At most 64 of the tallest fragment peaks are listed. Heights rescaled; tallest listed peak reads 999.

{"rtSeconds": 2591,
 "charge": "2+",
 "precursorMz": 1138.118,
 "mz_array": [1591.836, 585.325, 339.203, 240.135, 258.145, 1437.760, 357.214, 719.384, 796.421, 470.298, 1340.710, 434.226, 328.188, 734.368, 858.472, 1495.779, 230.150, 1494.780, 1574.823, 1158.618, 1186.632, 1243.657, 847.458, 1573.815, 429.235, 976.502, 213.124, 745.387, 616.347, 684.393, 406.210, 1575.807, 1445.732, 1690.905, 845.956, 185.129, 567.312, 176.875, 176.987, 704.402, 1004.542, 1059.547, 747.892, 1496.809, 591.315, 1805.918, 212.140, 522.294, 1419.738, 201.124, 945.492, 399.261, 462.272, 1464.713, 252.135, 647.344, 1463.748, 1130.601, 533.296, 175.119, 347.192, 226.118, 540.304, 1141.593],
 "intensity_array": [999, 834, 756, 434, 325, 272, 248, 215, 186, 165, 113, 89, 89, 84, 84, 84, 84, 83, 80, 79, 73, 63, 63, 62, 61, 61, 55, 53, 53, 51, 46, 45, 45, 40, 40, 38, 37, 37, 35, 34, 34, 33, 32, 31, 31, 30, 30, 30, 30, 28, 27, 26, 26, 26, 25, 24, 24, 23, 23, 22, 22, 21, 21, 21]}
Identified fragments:
ion	m/z
y3+	347.192
y4+	434.226
y5+	533.296
y7+	734.368
y8+	847.458
y9+	976.502
y12+	1243.657
y13+	1340.710
y14+	1437.760
y14++	719.384
y15+	1494.780
y15++	747.892
y16+	1591.836
y16++	796.421
y17+	1690.905
y17++	845.956
y18+	1805.918
b2+	258.145
b3+	357.214
b4+	470.298
b5+	585.325
b6+	684.393
y14-H2O+	1419.738
y16-H2O+	1573.815
b2-H2O+	240.135
b3-H2O+	339.203
b5-H2O+	567.312
a2+	230.150
int TV	201.124
int PGP	252.135
int VLD	328.188
int PGPPG	406.210
int TVLD	429.235
int PPGPI	462.272
int PIEIS	540.304
int PPGPIE	591.315
y15+ isotope	1495.779
y16-H2O+ isotope	1574.823
Putative peptide: (cam)-VTVLDVPGPPGPIEISNVSAEK, 0.70 / none of these, 0.30
Precursor neutral mass: 2274.221 Da

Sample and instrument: The sample is from Sus scrofa domesticus. Sample details: material: decellularized heart extracellular matrix hydrogel. Protein digestion was performed with trypsin. Spectra were recorded on Q Exactive HF using HCD fragmentation.